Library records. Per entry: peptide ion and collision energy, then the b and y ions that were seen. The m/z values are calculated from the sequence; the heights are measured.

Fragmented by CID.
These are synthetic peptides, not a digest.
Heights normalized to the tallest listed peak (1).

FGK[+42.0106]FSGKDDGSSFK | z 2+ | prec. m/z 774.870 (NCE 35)
294.1812  0.07 <y2>
375.2027  0.85 <b3>
381.2133  0.06 <y3>
468.2453  0.04 <y4>
512.7404  0.05 <b9++>
514.2382  0.02 <y10++>
522.2711  0.10 <b4>
525.2667  0.67 <y5>
587.7724  0.08 <y11++>
609.3031  0.09 <b5>
628.2831  0.03 <b12++>
640.2937  0.53 <y6>
666.3246  0.04 <b6>
672.8251  0.54 <y12++>
701.8173  0.42 <b13++>
755.3206  0.30 <y7>
794.4196  0.08 <b7>
883.4156  0.12 <y8>
909.4465  0.30 <b8>
940.4371  0.53 <y9>
1024.4734  0.69 <b9>
1027.4691  1.00 <y10>
1081.4949  0.04 <b10>
1168.5270  0.10 <b11>
1174.5375  0.82 <y11>
1255.5590  0.12 <b12>
1344.6431  0.01 <y12>
1401.6644  0.02 <y13>
1402.6273  0.15 <b13>

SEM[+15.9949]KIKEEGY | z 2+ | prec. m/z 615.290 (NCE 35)
182.0812  0.05 <y1>
217.0819  0.08 <b2>
239.1026  0.10 <y2>
364.1173  0.08 <b3>
431.7206  0.02 <b7++>
433.7346  0.02 <y7++>
492.2122  0.10 <b4>
496.2419  0.22 <b8++>
497.1878  0.08 <y4>
507.2522  1.00 <y8++>
524.7526  0.22 <b9++>
571.7736  0.05 <y9++>
605.2963  0.27 <b5>
625.2828  0.32 <y5>
733.3913  0.08 <b6>
738.3668  0.32 <y6>
862.4339  0.08 <b7>
866.4618  0.20 <y7>
991.4765  0.08 <b8>
1013.4972  0.08 <y8>
1048.4979  0.02 <b9>

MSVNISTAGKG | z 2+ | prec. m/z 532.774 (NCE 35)
204.1343  0.03 <y2>
219.0798  0.17 <b2>
261.1557  0.12 <y3>
317.1819  0.02 <y7++>
318.1482  0.07 <b3>
332.1928  0.10 <y4>
423.7376  0.15 <y9++>
432.1911  0.17 <b4>
433.2405  0.29 <y5>
467.2536  0.06 <y10++>
495.2579  0.15 <b10++>
520.2725  1.00 <y6>
545.2752  0.35 <b5>
632.3073  0.07 <b6>
633.3566  0.30 <y7>
733.3549  0.04 <b7>
747.3995  0.67 <y8>
804.3920  0.06 <b8>
846.4680  0.51 <y9>
861.4135  0.06 <b9>
933.5000  0.33 <y10>

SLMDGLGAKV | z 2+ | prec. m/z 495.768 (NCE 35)
201.1234  0.03 <b2>
246.1812  0.01 <y2>
374.2398  0.03 <y4>
395.7100  0.02 <y8++>
437.2286  1.00 <b9++>
447.1908  0.02 <b4>
487.3239  0.21 <y5>
544.3453  0.01 <y6>
617.2963  0.02 <b6>
659.3723  0.04 <y7>
745.3549  0.02 <b8>
790.4128  0.11 <y8>
873.4499  0.08 <b9>

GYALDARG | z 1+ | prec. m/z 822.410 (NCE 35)
292.1292  0.06 <b3>
303.1775  1.00 <y3>
405.2133  0.02 <b4>
418.2045  0.07 <y4>
520.2402  0.07 <b5>
531.2885  0.02 <y5>
591.2773  0.05 <b6>
602.3256  0.05 <y6>
747.3784  0.37 <b7>
765.3890  0.11 <y7>

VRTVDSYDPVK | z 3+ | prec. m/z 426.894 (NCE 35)
147.1128  0.08 <y1>
172.1206  0.02 <y3++>
228.6501  0.10 <b4++>
229.6341  0.10 <y4++>
246.1812  0.01 <y2>
256.1768  0.08 <b2>
286.1635  0.44 <b5++>
311.1658  0.16 <y5++>
329.6796  0.24 <b6++>
343.2340  0.81 <y3>
354.6818  0.41 <y6++>
357.2245  0.06 <b3>
411.2112  0.22 <b7++>
412.1953  0.24 <y7++>
456.2929  0.37 <b4>
458.2609  1.00 <y4>
468.7247  0.35 <b8++>
512.2533  0.01 <y9++>
517.2511  0.04 <b9++>
566.7853  0.10 <b10++>
571.3198  0.26 <b5>
590.3038  0.04 <y10++>
621.3243  0.27 <y5>
658.3519  0.14 <b6>
708.3563  0.28 <y6>
821.4152  0.02 <b7>
823.3832  0.13 <y7>

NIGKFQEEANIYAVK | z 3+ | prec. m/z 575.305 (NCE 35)
228.1343  0.05 <b2>
240.6445  0.06 <y4++>
246.1812  0.11 <y2>
280.6632  0.02 <b5++>
297.1865  0.04 <y5++>
317.2183  0.29 <y3>
344.6925  0.12 <b6++>
354.2080  0.11 <y6++>
389.7265  0.15 <y7++>
409.2138  0.26 <b7++>
413.2507  0.26 <b4>
454.2478  0.09 <y8++>
473.7351  0.72 <b8++>
480.2816  0.87 <y4>
509.2536  0.58 <b9++>
518.7691  0.31 <y9++>
560.3191  0.45 <b5>
566.2751  0.58 <b10++>
582.7984  0.02 <y10++>
593.3657  0.33 <y5>
622.8171  0.52 <b11++>
656.3326  0.19 <y11++>
688.3777  0.55 <b6>
704.3488  0.28 <b12++>
707.4086  0.98 <y6>
720.3801  0.09 <y12++>
739.8674  0.41 <b13++>
748.8908  0.13 <y13++>
778.4457  1.00 <y7>
789.4016  0.47 <b14++>
805.4329  0.81 <y14++>
817.4203  0.17 <b7>
907.4883  0.28 <y8>
946.4629  0.12 <b8>
1017.5000  0.06 <b9>
1036.5310  0.17 <y9>
1131.5430  0.01 <b10>